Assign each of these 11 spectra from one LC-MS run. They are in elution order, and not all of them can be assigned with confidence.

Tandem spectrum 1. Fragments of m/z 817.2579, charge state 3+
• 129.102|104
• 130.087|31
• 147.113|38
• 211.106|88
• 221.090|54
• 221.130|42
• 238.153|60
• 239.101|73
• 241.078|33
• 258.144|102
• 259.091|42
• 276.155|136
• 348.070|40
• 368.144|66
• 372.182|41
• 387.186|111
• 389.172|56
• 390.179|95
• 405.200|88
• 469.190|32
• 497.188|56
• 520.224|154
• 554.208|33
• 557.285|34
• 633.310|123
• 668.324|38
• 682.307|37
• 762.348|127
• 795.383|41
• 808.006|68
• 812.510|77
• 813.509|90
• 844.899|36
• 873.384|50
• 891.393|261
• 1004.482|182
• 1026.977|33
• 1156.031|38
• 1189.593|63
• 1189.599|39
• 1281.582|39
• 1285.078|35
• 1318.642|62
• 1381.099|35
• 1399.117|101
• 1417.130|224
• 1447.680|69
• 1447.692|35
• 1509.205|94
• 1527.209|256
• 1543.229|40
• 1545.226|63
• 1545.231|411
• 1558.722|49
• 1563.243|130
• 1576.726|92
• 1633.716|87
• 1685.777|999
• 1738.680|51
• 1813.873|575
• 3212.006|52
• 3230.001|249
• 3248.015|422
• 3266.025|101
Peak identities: no assignments
Sequences that fit: unknown

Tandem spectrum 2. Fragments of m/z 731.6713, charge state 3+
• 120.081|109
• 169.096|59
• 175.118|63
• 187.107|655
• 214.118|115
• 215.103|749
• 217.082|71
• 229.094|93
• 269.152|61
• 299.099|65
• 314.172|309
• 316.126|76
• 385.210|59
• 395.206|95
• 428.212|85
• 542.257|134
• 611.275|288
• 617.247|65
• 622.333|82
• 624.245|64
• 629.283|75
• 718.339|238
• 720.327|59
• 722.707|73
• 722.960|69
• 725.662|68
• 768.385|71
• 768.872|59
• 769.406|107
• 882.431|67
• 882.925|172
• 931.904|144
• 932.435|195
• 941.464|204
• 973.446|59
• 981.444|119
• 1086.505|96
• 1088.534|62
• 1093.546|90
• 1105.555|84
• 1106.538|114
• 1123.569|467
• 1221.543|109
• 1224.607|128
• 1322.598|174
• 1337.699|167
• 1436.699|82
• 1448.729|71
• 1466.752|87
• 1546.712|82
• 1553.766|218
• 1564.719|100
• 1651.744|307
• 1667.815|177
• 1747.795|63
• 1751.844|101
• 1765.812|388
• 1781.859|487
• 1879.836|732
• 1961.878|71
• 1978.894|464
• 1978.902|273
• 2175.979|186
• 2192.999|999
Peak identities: no assignments
Sequences that fit: not identified

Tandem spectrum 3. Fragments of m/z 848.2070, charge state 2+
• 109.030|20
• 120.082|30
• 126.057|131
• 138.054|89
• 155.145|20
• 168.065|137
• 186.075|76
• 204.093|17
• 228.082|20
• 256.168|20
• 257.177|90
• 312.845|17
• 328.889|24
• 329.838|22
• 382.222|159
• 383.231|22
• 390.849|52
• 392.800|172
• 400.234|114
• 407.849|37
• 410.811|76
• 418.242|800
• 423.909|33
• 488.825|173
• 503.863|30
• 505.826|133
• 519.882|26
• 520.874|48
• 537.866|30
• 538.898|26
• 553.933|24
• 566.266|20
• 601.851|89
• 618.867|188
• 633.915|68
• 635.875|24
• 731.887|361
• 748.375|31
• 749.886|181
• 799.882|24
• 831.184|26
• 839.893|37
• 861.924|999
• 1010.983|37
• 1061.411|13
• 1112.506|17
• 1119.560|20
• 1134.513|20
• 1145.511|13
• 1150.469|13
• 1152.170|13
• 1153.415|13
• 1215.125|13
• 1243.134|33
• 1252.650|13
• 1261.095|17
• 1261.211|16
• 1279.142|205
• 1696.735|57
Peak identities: no assignments
Sequences that fit: none found

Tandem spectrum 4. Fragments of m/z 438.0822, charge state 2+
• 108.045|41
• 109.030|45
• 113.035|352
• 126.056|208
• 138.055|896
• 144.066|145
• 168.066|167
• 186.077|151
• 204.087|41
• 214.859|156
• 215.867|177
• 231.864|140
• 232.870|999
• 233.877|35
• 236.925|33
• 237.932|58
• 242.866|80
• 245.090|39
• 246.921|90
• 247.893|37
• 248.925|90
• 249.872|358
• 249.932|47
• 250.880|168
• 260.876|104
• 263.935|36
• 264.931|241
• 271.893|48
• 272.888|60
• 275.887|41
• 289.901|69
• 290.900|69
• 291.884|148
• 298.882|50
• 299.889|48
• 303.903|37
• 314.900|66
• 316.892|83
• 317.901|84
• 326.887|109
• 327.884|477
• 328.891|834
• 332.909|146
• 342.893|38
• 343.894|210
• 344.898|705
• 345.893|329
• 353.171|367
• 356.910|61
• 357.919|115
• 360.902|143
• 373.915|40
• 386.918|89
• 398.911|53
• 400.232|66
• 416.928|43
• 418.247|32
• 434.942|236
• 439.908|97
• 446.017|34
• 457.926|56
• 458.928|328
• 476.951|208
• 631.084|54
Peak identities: no assignments
Sequences that fit: unknown

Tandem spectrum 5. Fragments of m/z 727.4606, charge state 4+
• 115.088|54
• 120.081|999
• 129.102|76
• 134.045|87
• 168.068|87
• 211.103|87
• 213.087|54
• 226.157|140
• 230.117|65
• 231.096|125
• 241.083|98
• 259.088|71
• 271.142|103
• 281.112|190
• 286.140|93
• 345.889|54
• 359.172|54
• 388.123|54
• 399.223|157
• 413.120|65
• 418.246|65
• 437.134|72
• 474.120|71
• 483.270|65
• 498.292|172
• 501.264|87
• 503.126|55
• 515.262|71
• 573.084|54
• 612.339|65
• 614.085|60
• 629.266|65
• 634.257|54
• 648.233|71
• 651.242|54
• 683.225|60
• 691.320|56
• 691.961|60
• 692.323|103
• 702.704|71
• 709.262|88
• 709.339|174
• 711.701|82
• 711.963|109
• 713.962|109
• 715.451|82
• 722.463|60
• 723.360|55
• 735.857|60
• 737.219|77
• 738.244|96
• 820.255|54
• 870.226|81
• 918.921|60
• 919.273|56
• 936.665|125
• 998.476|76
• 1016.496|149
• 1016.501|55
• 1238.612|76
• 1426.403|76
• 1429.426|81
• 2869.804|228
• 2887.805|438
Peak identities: no assignments
Sequences that fit: no peptide assigned

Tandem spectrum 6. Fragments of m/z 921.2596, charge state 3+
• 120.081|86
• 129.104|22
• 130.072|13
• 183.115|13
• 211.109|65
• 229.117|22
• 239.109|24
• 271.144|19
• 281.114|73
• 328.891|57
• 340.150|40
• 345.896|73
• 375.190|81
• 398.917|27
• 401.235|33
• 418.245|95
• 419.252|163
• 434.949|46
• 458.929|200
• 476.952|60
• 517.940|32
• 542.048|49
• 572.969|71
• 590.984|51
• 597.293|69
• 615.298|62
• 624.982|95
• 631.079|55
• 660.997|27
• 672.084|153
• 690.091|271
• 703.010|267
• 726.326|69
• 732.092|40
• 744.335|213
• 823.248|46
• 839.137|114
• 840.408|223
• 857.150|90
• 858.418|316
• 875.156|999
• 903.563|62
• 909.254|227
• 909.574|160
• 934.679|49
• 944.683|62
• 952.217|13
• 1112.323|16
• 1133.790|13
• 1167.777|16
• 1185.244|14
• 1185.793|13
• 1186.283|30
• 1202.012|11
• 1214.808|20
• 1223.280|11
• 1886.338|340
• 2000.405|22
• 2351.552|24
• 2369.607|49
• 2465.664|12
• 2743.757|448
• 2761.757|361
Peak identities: no assignments
Sequences that fit: no reliable match

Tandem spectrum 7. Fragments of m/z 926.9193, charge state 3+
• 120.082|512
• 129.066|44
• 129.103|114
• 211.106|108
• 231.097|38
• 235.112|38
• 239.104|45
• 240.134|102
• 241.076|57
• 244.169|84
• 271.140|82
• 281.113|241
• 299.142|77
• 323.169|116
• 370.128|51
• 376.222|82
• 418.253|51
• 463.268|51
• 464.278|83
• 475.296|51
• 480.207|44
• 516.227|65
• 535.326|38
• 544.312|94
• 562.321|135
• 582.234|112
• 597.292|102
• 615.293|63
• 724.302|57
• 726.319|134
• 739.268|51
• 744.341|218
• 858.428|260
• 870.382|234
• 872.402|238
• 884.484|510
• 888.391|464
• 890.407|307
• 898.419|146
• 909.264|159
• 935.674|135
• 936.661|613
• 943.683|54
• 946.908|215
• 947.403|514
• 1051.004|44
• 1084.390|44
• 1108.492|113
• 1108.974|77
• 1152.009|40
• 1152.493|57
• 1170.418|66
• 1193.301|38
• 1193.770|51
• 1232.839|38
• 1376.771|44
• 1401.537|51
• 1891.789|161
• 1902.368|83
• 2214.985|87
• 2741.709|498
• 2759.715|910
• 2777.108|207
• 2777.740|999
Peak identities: no assignments
Sequences that fit: no peptide assigned

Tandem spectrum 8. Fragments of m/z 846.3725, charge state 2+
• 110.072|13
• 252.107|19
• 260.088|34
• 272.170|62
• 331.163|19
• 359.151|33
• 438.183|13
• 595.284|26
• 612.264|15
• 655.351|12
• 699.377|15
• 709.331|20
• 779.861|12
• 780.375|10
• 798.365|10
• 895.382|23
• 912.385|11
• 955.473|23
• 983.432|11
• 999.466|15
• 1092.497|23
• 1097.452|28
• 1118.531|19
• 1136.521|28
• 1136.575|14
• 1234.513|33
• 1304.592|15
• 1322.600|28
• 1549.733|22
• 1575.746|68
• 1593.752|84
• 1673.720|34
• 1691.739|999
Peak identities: y2 272.170; y8 912.385; y9 983.432; y10 1097.452; y11 1234.513; b3 260.088; b4 359.151; b6 595.284; b7 709.331; b8 780.375; b9 895.382; y7-H3PO4 699.377; y10-H3PO4 999.466; b14-H3PO4 1322.600; a4 331.163; precursor 1691.739; immonium H 110.072
Sequences that fit:
* SGDVVHNADGTVTS[+79.9663]PR 85%
* SGDVVHNADGT[+79.9663]VTSPR 5%
* SGDVVHNADGTVT[+79.9663]SPR 5%
The fragments leave the site open.

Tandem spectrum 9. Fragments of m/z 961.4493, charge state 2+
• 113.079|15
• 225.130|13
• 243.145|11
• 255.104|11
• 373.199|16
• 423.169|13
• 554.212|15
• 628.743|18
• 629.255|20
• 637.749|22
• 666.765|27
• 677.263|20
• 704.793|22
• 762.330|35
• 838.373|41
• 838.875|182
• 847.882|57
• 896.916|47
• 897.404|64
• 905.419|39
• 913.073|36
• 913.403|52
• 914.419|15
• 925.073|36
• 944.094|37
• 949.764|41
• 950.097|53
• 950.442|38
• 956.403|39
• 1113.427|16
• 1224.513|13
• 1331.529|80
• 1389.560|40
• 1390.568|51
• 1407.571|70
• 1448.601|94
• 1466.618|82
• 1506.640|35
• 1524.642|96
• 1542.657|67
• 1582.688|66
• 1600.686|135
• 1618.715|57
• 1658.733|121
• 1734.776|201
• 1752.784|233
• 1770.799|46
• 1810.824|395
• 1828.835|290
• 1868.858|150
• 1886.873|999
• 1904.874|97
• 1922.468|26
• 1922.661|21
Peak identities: no assignments
Sequences that fit: unidentified

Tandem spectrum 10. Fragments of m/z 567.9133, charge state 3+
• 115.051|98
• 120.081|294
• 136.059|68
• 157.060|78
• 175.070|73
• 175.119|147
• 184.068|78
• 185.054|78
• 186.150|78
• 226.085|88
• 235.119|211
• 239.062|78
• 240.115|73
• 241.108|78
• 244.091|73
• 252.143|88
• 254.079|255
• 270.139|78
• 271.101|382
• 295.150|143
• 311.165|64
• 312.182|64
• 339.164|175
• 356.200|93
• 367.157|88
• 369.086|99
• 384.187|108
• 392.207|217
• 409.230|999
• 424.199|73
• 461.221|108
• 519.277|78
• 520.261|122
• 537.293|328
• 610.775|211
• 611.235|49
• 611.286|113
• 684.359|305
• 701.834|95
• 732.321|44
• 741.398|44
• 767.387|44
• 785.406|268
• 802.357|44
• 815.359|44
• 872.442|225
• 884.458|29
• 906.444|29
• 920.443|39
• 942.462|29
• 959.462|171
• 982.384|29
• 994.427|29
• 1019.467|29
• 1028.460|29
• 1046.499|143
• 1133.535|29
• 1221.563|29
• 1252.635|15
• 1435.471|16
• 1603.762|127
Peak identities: y1 175.119; y2 312.182; y3 409.230; y4 537.293; y5 684.359; y6 785.406; y7 872.442; y8 959.462; y9 1046.499; y10 1133.535; y11 2+ 610.775; b3 369.086; y2-NH3 295.150; y3-NH3 392.207; y4-H2O 519.277; y4-NH3 520.261; y6-H2O 767.387; y13-H3PO4 2+ 701.834; b2-NH3 185.054; b3-H3PO4 271.101; b4-H3PO4 384.187; b8-H3PO4 732.321; int SS-H2O 157.060; int SS 175.070; int PH 235.119; immonium F 120.081
Sequences that fit:
* SNS[+79.9663]LSSSSSTFQPHR 85%
* S[+79.9663]NSLSSSSSTFQPHR 10%
The fragments leave the site open.

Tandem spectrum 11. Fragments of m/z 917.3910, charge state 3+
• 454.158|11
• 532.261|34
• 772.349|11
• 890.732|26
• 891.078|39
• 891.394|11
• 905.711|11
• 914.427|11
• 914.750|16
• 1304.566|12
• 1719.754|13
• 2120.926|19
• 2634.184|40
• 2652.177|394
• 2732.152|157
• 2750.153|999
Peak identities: precursor 2750.153
Sequences that fit:
* NADAGPSQPQATGSM[+15.9949]EPGPFHVDS[+79.9663]TR 20%
* NADAGPSQPQATGSM[+15.9949]EPGPFHVDST[+79.9663]R 10%
* NADAGPSQPQATGS[+79.9663]M[+15.9949]EPGPFHVDSTR 5%
* NADAGPS[+79.9663]QPQATGSM[+15.9949]EPGPFHVDSTR 5%
The fragments leave the site open.

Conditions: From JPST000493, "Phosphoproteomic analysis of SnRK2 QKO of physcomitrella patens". The study looks for phosphoproteins that act downstream of SnRK2 protein kinases in abscisic acid (ABA) signalling in the moss Physcomitrella patens. Phosphoproteomes of a SnRK2 quadruple knockout mutant were measured by label-free LC-MS/MS, presumably alongside wild type. Conditions of this sample: organism: Physcomitrella patens. The peptides come from proteins digested with trypsin. Analysis was carried out on TripleTOF 5600.